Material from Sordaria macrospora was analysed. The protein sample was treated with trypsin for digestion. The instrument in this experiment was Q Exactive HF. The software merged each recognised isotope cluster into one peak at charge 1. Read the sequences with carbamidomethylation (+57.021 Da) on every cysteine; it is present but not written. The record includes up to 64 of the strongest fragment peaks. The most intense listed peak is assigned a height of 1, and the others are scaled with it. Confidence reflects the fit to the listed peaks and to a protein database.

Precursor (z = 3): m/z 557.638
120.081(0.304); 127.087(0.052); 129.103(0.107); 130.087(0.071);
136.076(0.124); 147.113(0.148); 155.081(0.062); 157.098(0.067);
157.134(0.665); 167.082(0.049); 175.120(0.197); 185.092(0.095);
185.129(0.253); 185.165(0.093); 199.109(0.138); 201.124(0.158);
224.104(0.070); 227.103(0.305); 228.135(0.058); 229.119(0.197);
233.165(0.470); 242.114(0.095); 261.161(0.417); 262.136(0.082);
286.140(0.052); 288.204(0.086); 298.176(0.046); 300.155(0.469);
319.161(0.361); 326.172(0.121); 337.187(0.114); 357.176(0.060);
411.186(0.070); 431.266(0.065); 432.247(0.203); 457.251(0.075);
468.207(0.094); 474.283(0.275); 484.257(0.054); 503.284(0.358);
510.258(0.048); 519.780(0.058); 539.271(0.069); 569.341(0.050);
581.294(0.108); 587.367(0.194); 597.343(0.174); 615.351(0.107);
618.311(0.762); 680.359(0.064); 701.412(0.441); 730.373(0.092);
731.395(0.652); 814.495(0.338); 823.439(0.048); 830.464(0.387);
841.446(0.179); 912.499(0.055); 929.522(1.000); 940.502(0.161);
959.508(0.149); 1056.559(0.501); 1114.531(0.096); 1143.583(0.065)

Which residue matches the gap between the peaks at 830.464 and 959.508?
A gap of 129.044 fits glutamate (E), residue mass 129.043.

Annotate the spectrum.
120.08 (Imm-F); 127.09 (int(GP-CO)); 129.10 (y1-H2O); 130.09 (y1-NH3); 147.11 (y1); 155.08 (int(GP)); 157.10 (int(PS-CO)); 157.13 (int(AL-CO)); 167.08 (int(PS-H2O)); 185.09 (int(PS)); 185.13 (int(AL)); 199.11 (int(PE-CO)); 201.12 (int(EV-CO)); 224.10 (int(GPS-H2O)); 227.10 (int(PE)); 229.12 (int(EV)); 233.17 (a2); 242.11 (int(GPS)); 261.16 (b2); 286.14 (int(LGD)); 300.16 (int(IDA)); 319.16 (y3); 326.17 (int(PEV)); 357.18 (int(DALG)); 411.19 (int(PSPE)); 431.27 (b4); 432.25 (y4); 503.28 (y5); 510.26 (int(PSPEV)); 519.78 (y10-H2O²⁺); 597.34 (b6-H2O); 615.35 (b6); 618.31 (y6); 731.40 (y7); 823.44 (b8-H2O); 830.46 (y8); 841.45 (b8); 959.51 (y9); 1056.56 (y10); 1143.58 (y11)

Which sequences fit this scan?
  IFIGPSPEVIDALGDK (prob. 0.99)

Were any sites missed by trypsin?
There are none.

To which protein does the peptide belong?
Pyruvate carboxylase (SMACR_05967, A0A8S8ZUM7), residues 124 to 139.

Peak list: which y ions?
y1, y3, y4, y5, y6, y7, y8, y9, y10 and y11.